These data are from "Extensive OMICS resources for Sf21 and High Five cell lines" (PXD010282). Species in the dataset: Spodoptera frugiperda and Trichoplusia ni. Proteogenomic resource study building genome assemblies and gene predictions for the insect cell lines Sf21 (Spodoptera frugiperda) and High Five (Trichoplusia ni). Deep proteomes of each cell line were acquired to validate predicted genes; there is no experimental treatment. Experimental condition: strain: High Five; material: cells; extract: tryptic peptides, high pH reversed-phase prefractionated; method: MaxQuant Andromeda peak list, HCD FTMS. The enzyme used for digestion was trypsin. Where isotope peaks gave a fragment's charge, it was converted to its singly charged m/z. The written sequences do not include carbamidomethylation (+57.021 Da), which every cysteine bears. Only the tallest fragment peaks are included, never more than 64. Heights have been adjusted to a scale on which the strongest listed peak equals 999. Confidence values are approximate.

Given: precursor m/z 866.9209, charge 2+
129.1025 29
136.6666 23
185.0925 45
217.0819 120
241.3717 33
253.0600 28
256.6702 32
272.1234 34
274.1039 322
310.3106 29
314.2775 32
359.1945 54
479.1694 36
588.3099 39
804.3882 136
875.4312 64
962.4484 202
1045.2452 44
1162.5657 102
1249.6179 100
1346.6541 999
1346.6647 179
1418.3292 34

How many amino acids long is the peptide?
The peptide has 18 residues.

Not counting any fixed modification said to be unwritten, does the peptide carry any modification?
No, none.

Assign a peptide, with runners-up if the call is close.
SEGLPSSLSASESASPAR - confident

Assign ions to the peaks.
185.0925: internal PS; 217.0819: b2; 272.1234: internal PSS; 274.1039: b3; 359.1945: internal SLSA; 588.3099: y6; 804.3882: y8; 875.4312: y9; 962.4484: y10; 1162.5657: y12; 1249.6179: y13; 1346.6541: y14

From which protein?
Neurobeachin isoform X1 (LOC113502961, A0A7E5WIJ5, Trichoplusia ni), residues 1198 to 1215.

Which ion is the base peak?
Assignment for m/z 1346.6541: y14, i.e. the last 14 residues (PSSLSASESASPAR), charge 1+.

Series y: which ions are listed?
y6, y8, y9, y10, y12, y13 and y14.

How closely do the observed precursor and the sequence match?
The calculated m/z comes out at 866.9210, for an error of -0.2 ppm.